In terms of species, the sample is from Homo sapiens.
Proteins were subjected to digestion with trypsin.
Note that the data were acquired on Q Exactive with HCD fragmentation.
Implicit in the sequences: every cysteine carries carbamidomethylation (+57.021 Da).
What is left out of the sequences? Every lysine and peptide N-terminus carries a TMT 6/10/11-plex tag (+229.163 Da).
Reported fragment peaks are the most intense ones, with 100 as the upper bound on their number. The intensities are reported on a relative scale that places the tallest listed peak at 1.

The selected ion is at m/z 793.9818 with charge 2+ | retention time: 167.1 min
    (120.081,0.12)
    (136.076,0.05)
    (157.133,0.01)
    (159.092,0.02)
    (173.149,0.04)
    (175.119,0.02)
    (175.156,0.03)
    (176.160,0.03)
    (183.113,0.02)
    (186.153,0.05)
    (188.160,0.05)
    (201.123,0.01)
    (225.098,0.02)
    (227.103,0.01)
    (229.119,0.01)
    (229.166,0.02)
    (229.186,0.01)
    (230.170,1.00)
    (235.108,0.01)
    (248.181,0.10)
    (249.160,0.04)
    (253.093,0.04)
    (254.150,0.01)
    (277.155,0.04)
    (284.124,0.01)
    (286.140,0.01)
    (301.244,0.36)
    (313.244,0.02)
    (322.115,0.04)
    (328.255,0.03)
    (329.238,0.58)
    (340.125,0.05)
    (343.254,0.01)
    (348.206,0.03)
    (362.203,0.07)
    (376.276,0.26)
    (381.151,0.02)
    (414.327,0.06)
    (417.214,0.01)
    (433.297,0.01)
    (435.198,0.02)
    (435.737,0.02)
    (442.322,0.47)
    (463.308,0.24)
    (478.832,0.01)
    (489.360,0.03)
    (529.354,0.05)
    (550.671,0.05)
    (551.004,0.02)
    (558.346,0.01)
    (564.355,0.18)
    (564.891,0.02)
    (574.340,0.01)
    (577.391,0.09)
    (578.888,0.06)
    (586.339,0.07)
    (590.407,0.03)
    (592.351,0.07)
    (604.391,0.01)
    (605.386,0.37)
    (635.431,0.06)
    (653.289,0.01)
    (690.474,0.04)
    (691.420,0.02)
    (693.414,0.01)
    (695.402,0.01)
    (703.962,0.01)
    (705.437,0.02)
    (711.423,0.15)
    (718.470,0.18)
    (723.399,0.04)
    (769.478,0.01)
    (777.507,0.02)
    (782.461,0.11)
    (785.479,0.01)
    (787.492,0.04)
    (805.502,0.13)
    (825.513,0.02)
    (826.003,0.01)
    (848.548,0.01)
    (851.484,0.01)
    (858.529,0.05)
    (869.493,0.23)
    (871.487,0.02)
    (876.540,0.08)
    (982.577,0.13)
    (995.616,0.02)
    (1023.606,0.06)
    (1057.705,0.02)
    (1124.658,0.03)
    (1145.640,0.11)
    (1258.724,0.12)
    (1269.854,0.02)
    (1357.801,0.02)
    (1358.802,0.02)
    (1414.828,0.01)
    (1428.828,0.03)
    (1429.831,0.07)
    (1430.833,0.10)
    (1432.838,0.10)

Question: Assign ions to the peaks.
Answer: y1 +K = 376.276 | y2 +S = 463.308 | y3 +T = 564.355 | y4 +F = 711.423 | y5 +A = 782.461 | y6 +S = 869.493 | y7 +L = 982.577 | y8 +Y = 1145.640 | y9 +L = 1258.724 | b1 +V = 329.238 | b2 +L = 442.322 | b3 +Y = 605.386 | b4 +L = 718.470 | b5 +S = 805.502 | b6 +A = 876.540 | b7 +F = 1023.606 | b8 +T = 1124.658 | y4-H2O = 693.414 | y6-H2O = 851.484 | b5-H2O = 787.492 | b6-H2O = 858.529 | a1 = 301.244 | a2 = 414.327 | a3 = 577.391 | a4 = 690.474 | a5 = 777.507 | a6 = 848.548 | a7 = 995.616 | int. LS-H2O = 183.113 | int. LS = 201.123 | int. LY-CO = 249.160 | int. LY = 277.155 | imm F = 120.081 | imm Y = 136.076 | whole tag = 230.170

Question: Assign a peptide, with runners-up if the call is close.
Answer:
#1 VLYLSAFTSK - high, 99%

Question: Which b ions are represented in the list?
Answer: b1, b2, b3, b4, b5, b6, b7 and b8.